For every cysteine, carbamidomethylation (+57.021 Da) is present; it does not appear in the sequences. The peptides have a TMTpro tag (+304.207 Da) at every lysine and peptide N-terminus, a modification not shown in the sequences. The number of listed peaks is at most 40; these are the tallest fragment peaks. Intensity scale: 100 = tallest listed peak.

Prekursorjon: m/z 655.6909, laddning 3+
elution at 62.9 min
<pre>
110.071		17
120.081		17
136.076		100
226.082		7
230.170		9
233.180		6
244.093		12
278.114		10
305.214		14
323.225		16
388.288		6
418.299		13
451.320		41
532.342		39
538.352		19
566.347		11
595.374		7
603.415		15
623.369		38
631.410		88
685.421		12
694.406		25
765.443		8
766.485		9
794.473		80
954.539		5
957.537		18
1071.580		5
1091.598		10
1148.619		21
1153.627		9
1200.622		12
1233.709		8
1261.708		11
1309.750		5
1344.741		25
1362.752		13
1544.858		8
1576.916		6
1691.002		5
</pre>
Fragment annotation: imm Y at 136.076, int NE-H2O at 226.082, int NE at 244.093, int YN at 278.114, cleaved tag at 305.214, b1 at 418.299, y1 at 451.320, b2 at 532.342, y2 at 566.347, a3 at 603.415, y3 at 623.369, b3 at 631.410, y4 at 694.406, y5 at 765.443, b4 at 794.473, b5 at 957.537, b6 at 1071.580, b7 at 1200.622
Call: INVYYNEAAGN(deam)K
Confidence in the match: confident
PTMs: deamidation on N11
Formula: C76[13C]14H139N17[15N]4O27
Theoretical neutral mass: 1964.0500 Da
Cleavages seen: 11 of 11
Neutral mass: 1964.051 Da
Order not shown by the fragments: none

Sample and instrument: Source species: Rattus norvegicus. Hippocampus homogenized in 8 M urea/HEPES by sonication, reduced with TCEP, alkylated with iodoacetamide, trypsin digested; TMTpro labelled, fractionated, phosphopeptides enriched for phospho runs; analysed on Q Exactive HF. Protein cleavage by trypsin. Acquisition was done on Q Exactive HF.